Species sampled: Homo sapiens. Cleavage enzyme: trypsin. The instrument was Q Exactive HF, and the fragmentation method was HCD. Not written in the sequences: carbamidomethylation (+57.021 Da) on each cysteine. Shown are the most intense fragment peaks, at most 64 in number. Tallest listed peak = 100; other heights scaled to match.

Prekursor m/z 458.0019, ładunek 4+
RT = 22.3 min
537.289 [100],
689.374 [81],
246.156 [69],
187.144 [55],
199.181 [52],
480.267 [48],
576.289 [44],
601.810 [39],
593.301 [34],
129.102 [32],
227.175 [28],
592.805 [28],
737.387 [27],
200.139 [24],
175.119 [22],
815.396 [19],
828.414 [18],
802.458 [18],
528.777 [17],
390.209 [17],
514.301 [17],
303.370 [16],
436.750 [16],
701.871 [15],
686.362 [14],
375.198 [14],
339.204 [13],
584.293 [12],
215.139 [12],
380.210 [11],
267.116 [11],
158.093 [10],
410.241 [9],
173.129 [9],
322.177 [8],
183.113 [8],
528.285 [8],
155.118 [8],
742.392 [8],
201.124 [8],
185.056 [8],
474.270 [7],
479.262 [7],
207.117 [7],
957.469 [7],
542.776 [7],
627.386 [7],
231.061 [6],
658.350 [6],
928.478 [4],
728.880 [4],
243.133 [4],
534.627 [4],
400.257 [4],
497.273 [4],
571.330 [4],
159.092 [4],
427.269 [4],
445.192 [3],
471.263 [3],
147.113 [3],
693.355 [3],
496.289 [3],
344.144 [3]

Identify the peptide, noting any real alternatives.
NLKASLENSLREVEAR (0.99)

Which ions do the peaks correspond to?
158.093: y1-NH3
173.129: internal-SL-CO
175.119: y1
183.113: internal-SL-H2O
200.139: a2
201.124: internal-SL
215.139: internal-LE-CO
243.133: internal-LE
246.156: y2
339.204: b3-NH3
375.198: y3
380.210: y6++
400.257: internal-LKAS
410.241: b4-NH3
427.269: b4
436.750: y7++
471.263: y8-H2O++
474.270: y4
479.262: b9++
480.267: y8++
496.289: b5-H2O
497.273: b5-NH3
514.301: b5
528.285: y9-H2O++
528.777: y9-NH3++
534.627: y14+++
537.289: y9++
592.805: y10-H2O++
593.301: y10-NH3++
601.810: y10++
627.386: b6
658.350: y11++
693.355: y12-NH3++
701.871: y12++
728.880: y13-NH3++
737.387: y13++
742.392: y6-NH3

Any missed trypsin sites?
Number missed: 2, directly after K3 and R11.

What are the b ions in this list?
b4, b5, b6 and b9.

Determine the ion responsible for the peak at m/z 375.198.
The annotation at m/z 375.198 is y3, which stands for the last 3 residues (EAR), charge 1+.